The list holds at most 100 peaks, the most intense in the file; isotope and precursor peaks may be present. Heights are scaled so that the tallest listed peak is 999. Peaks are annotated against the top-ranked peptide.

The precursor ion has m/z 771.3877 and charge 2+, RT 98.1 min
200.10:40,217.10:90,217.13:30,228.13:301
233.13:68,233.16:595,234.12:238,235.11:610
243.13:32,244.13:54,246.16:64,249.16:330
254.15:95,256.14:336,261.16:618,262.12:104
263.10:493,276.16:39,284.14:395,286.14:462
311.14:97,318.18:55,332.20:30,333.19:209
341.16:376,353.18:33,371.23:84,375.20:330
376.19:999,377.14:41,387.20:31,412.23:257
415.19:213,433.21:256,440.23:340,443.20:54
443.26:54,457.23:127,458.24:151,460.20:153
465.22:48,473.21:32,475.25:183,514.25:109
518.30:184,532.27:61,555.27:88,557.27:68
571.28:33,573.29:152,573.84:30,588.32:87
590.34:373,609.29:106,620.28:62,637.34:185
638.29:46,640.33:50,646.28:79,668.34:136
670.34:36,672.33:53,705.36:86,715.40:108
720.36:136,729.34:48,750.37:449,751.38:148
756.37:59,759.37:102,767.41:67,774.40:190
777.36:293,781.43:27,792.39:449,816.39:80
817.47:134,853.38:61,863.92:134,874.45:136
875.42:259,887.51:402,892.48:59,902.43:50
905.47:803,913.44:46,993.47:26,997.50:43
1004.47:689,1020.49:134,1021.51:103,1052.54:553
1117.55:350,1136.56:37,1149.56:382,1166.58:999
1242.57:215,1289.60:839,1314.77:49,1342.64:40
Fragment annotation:
- 333.19: y2
- 590.34: y4
- 705.36: y5
- 792.39: y6
- 905.47: y7
- 1052.54: y8
- 1166.58: y9
- 263.10: b2
- 376.19: b3
- 750.37: b6
- 1149.56: y9-NH3
- 473.21: b4-NH3
- 235.11: a2
- 375.20: FIN internal
- 460.20: SDKE internal
- 751.38: b6 M+1
Assignment: DFINFISDKEWK, near certain
PTMs: none
Precursor error: +3.0 ppm
Backbone bonds with an ion: 8 of 11
Source protein: Thioredoxin-related transmembrane protein 1 (TMX1, Q9H3N1)
Location: 122-133
Protein's organism: Homo sapiens
Measured neutral mass: 1540.761 Da

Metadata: Sample from Homo sapiens. The study asks how the secreted protein CRISP3 affects prostate cancer cells. PC3 cells were treated with purified human recombinant CRISP3 or vehicle control for 4 hours, and whole-cell proteomes were measured by data-independent acquisition. Sample details: strain: PC3; material: cells; time: 4 hours; extract: whole cell protein. Digestion was done with trypsin. Acquisition instrument: Q Exactive Plus.